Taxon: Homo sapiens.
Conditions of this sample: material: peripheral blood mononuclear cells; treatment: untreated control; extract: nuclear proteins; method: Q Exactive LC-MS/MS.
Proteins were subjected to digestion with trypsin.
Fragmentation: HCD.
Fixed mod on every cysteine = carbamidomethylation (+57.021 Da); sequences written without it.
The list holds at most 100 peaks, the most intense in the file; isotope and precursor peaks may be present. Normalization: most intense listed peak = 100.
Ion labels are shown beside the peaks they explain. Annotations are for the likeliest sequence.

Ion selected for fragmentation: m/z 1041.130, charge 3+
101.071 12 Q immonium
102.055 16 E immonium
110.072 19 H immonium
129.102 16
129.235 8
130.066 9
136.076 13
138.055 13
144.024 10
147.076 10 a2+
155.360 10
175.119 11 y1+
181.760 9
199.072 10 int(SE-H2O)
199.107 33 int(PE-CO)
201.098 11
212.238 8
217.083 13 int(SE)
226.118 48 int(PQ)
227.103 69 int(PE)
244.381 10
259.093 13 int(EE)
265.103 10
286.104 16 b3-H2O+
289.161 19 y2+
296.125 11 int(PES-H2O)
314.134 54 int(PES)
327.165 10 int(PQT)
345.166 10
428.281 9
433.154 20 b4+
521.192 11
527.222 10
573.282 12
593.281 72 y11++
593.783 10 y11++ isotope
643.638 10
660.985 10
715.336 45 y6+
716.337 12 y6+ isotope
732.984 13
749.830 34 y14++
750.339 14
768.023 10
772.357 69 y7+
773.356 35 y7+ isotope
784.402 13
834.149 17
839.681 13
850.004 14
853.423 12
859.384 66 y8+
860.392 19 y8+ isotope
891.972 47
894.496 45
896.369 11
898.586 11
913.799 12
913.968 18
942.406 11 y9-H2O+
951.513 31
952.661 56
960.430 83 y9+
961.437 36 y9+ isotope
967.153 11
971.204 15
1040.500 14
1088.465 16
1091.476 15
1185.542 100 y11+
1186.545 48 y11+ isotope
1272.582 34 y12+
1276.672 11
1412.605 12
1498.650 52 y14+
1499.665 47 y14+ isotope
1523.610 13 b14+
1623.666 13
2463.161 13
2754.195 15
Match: SSEEVDGQHPAQEEVPESPQTSGPEAENR picked at isotope +1
Confidence: 0.90
Modifications: none; Formula: C126H194N38O55; Backbone bonds with an ion: 11 of 28; Protein match: CapZ-interacting protein (RCSD1, Q6JBY9)